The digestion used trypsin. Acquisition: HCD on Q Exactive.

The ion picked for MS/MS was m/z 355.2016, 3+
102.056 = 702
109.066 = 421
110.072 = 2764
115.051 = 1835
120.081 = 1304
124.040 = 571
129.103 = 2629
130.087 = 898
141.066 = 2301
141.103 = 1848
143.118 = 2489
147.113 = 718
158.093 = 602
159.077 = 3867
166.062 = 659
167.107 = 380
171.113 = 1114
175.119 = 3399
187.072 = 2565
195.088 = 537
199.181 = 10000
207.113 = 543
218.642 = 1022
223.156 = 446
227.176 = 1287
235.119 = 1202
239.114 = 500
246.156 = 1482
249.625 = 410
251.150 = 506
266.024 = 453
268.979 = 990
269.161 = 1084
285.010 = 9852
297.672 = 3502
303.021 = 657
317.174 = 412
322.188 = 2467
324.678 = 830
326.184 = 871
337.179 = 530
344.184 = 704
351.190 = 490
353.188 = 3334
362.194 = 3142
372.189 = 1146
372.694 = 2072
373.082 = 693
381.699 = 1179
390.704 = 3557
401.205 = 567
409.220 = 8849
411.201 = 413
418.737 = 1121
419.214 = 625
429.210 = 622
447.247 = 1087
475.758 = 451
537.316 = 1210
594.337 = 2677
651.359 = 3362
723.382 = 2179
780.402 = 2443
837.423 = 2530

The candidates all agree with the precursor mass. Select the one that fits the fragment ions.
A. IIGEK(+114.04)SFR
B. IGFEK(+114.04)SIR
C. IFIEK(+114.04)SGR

Candidate A: IIGEK(+114.04)SFR. How many b and y ions does each candidate match? 11 for A, 4 for B and 2 for C.

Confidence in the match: near certain, 99%
Explained peaks:
175.12 → y1 +R
322.19 → y2 +F
409.22 → y3 +S
651.36 → y4 +K(+114.04)
326.18 → y4^2
780.40 → y5 +E
390.70 → y5^2
837.42 → y6 +G
419.21 → y6^2
475.76 → y7^2 +I
227.18 → b2 +II
158.09 → y1-NH3
317.17 → y4-H2O^2
381.70 → y5-H2O^2
199.18 → a2
411.20 → int(GEK(+114.04)-H2O)
429.21 → int(GEK(+114.04))
102.06 → immonium E
120.08 → immonium F